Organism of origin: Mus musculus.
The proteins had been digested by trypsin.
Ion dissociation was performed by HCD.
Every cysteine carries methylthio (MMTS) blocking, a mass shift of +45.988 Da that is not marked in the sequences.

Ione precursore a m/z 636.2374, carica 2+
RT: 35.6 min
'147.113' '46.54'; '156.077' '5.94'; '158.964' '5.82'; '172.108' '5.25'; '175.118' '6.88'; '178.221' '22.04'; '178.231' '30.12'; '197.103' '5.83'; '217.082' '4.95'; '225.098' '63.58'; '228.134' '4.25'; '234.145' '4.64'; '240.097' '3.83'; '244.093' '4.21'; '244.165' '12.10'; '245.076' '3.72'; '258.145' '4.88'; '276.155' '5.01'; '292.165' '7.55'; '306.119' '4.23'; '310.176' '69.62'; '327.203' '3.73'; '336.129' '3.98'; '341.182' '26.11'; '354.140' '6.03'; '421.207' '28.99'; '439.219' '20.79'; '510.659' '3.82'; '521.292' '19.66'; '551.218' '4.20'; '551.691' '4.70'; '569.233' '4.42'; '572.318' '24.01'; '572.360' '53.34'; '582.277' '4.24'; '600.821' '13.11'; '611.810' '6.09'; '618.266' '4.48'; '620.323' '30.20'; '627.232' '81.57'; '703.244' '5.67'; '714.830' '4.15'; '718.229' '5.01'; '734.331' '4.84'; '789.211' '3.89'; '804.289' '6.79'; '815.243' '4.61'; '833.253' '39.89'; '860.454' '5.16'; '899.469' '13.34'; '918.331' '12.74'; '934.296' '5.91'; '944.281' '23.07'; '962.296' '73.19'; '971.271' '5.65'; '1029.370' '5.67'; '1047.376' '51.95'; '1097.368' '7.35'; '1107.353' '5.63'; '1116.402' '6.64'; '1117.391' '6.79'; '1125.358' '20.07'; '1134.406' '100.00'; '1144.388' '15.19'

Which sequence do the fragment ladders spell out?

Precursor at m/z 636.2374 and 2+, hence neutral mass 1270.460 Da.

Stepping through the y ions from the C-terminus, beginning from water plus a proton (19.018):
y1 147.113: +128.095 = K
y2 310.176: +163.063 = Y
y3 439.219: +129.043 = E
y5 703.244: +264.025 = tentatively C(+45.99) + D, order unknown
y6 804.289: +101.045 = T
y7 918.331: +114.042 = N
y8 1047.376: +129.045 = E
y9 1134.406: +87.030 = S
Beyond the last y ion, up to the whole peptide (MH+): 137.06 = H

b ladder, starting at 1.007 for a proton, read from the N-terminus:
b2 225.098: +224.091 = tentatively H + S, order unknown
b3 354.140: +129.042 = E
b5 569.233: +215.093 = tentatively N + T, or Q + S, order unknown
b6 718.229: +148.996 = C(+45.99)
b7 833.253: +115.024 = D
b8 962.296: +129.043 = E
b9 1125.358: +163.062 = Y
The last b ion falls 128.10 short of MH+ minus water, which corresponds to K

Peptide: HSENTCDEYK | calculated mass: 1270.459 Da.

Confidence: 0.99
Fragment assignments: 1134.406 is y9; 627.232 is parent-H2O²⁺; 962.296 is b8; 310.176 is y2; 225.098 is b2; 1047.376 is y8; 147.113 is y1; 833.253 is b7; 421.207 is y3-H2O; 944.281 is b8-H2O; 439.219 is y3; 1125.358 is b9; 918.331 is y7; 292.165 is y2-H2O; 1097.368 is a9; 804.289 is y6; 1116.402 is y9-H2O; 354.140 is b3; 934.296 is a8; 197.103 is a2; 703.244 is y5; 1029.370 is y8-H2O; 1107.353 is b9-H2O; 718.229 is b6; 217.082 is SE internal; 815.243 is b7-H2O; 569.233 is b5; 244.093 is EN internal; 551.218 is b5-H2O; 336.129 is b3-H2O; 245.076 is DE internal